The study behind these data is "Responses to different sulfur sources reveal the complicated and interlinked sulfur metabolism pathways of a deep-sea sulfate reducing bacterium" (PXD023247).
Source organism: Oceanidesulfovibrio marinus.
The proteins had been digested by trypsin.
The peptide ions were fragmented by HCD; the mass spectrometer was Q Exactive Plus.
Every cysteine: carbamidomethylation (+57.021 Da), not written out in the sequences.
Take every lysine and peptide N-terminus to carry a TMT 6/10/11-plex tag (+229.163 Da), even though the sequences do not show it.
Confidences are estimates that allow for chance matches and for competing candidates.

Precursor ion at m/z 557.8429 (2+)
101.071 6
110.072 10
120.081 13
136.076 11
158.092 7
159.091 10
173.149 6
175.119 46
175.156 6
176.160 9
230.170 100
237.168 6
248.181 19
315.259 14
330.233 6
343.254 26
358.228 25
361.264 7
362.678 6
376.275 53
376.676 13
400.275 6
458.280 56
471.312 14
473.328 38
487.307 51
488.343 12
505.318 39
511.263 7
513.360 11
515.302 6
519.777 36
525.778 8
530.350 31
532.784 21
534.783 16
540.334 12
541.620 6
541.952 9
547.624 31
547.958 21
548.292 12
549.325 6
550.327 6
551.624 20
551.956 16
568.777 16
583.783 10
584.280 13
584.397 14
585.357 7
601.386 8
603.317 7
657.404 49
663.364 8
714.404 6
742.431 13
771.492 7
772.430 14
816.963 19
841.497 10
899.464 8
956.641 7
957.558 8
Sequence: LDGINVVR (0.99)
Modified residues: only the fixed ones
Elemental formula: C46[13C]4H88N13[15N]O14
Theoretical neutral mass: 1113.6709 Da
Mass error: +0.3 ppm
Matched intensity: 31%
Bond coverage: 6 of 7
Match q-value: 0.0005
Taxon: Oceanidesulfovibrio marinus
Measured neutral mass: 1113.671 Da
Order taken from the database: I4-N5
Annotation: 175.119: y1, 657.404: y6, 772.430: y7, 343.254: b1, 458.280: b2, 515.302: b3, 742.431: b5, 841.497: b6, 158.092: y1-NH3, 315.259: a1, 549.325: precursor-NH3²⁺, 230.170: cleaved tag
Probable second peptide in the scan: LGLAPGK (2+), giving 376.275: y1, 400.275: b2, 513.360: b3, 530.350: y3, 584.397: b4, 601.386: y4, 771.492: y6